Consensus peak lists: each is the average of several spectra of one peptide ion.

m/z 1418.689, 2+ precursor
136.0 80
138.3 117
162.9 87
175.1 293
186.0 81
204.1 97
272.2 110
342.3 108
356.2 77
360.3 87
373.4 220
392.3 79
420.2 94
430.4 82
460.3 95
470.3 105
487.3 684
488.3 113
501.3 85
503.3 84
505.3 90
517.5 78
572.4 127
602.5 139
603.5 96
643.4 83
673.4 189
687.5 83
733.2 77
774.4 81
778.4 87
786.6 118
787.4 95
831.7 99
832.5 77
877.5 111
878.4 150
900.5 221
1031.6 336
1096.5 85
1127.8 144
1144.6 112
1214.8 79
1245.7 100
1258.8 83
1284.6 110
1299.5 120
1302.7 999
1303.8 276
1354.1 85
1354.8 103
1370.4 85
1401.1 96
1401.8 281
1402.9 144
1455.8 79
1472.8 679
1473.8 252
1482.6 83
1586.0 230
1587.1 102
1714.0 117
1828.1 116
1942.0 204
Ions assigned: 175.1 (y1); 356.2 (y3-NH3); 373.4 (y3); 392.3 (a4); 420.2 (b4); 470.3 (y4-NH3); 487.3 (y4); 488.3 (y4 M+1); 602.5 (y5); 673.4 (y6); 778.4 (b7-H2O); 786.6 (y7); 877.5 (b8-H2O); 878.4 (b8-NH3); 900.5 (y8); 1031.6 (y9); 1144.6 (y10); 1245.7 (y11); 1302.7 (y12); 1303.8 (y12 M+1); 1401.8 (y13); 1402.9 (y13 M+1); 1455.8 (y14-NH3); 1472.8 (y14); 1473.8 (y14 M+1); 1586.0 (y15); 1587.1 (y15 M+1); 1714.0 (y16); 1828.1 (y17); 1942.0 (y18)
Putative peptide: FGNTQM[Oxidation]TVNNQIAVGTLMNLADNPTR - 99%
Molecular formula: C118H194N36O41S2 | Monoisotopic mass: 2835.3644 Da | Matched intensity: 68% | Cleavages seen: 18 of 25 | Residues whose order the peaks leave open: F1-T4, Q5-V8, P24-T25

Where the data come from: Derived from Zea mays. Fragmentation technique: HCD. Fragment masses are of low resolution, good to about 0.5 m/z.